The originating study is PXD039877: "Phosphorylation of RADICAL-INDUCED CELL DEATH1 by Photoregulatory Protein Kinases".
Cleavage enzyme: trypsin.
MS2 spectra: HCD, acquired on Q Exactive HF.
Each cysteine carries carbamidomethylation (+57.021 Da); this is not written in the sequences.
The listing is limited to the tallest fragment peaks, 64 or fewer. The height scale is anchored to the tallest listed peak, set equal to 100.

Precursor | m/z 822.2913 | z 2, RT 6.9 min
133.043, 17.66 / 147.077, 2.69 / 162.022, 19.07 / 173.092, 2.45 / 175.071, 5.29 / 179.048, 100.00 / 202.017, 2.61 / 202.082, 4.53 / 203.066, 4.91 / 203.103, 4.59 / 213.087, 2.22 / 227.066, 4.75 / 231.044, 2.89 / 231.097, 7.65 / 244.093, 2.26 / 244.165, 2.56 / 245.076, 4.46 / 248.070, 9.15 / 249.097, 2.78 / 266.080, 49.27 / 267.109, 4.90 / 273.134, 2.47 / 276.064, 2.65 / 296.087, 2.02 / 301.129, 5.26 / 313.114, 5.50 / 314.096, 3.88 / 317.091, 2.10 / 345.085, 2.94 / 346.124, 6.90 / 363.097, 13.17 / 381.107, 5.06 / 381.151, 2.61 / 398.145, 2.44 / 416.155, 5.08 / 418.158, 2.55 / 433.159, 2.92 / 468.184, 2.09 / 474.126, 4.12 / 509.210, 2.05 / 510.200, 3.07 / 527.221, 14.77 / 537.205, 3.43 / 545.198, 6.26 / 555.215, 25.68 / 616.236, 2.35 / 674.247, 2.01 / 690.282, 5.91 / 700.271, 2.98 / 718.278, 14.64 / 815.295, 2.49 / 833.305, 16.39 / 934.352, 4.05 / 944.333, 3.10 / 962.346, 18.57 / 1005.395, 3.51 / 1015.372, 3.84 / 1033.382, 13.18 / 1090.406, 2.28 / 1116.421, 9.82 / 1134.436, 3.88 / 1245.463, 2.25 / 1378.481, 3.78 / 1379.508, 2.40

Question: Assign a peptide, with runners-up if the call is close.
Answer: SSNEHYDEATEDSC
ID confidence: 99%

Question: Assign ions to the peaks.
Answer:
179.048  y1
266.080  y2
381.107  y3
175.071  b2
418.158  b4
555.215  b5
718.278  b6
833.305  b7
962.346  b8
1033.382  b9
1134.436  b10
248.070  y2-H2O
363.097  y3-H2O
537.205  b5-H2O
700.271  b6-H2O
815.295  b7-H2O
944.333  b8-H2O
1015.372  b9-H2O
1116.421  b10-H2O
1245.463  b11-H2O
147.077  a2
527.221  a5
690.282  a6
934.352  a8
1005.395  a9
173.092  internal AT
202.082  internal SN
203.066  internal DS
203.103  internal TE-CO
213.087  internal TE-H2O
227.066  internal DE-H2O
231.097  internal TE
244.093  internal NE
245.076  internal DE
249.097  internal EH-H2O
267.109  internal EH
273.134  internal HY-CO
301.129  internal HY
346.124  internal TED
381.151  internal NEH
416.155  internal HYD
433.159  internal TEDS
468.184  internal SNEH
545.198  internal EHYD
133.043  imm. C(cam)

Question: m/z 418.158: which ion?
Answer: m/z 418.158 is due to b4, that is, the first 4 residues (SSNE), charge 1+.

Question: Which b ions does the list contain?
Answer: b2, b4, b5, b6, b7, b8, b9 and b10.

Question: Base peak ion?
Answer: m/z 179.048 is identified as y1, representing the last residue (C), charge 1+.